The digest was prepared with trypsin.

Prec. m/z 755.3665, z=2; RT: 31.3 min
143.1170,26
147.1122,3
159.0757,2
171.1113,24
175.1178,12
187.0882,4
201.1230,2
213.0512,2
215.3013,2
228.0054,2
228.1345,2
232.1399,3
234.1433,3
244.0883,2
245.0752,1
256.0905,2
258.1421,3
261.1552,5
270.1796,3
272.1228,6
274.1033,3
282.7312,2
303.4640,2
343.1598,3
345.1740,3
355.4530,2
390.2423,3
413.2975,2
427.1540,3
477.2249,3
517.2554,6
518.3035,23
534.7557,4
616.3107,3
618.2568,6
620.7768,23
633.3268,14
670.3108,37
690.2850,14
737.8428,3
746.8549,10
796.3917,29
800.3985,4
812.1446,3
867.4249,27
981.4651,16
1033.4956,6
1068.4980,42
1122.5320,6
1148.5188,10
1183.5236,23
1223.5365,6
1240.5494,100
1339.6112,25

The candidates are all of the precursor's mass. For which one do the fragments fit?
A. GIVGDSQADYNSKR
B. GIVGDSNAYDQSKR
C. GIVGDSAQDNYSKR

The answer is GIVGDSNAYDQSKR, option B. Ion types: b and y; matched: 12 for A, 16 for B and 12 for C.

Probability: 99%
Fragment ions: 1240.5494: y11; 1068.4980: y9; 670.3108: y12^2+; 796.3917: y6; 867.4249: y7; 143.1170: a2; 1339.6112: y12; 171.1113: b2; 1183.5236: y10; 518.3035: y4; 620.7768: y11^2+; 981.4651: y8; 633.3268: y5; 175.1178: y1; 746.8549: precursor-17^2+; 272.1228: int. VGD; 534.7557: y9^2+; 270.1796: b3; 390.2423: y3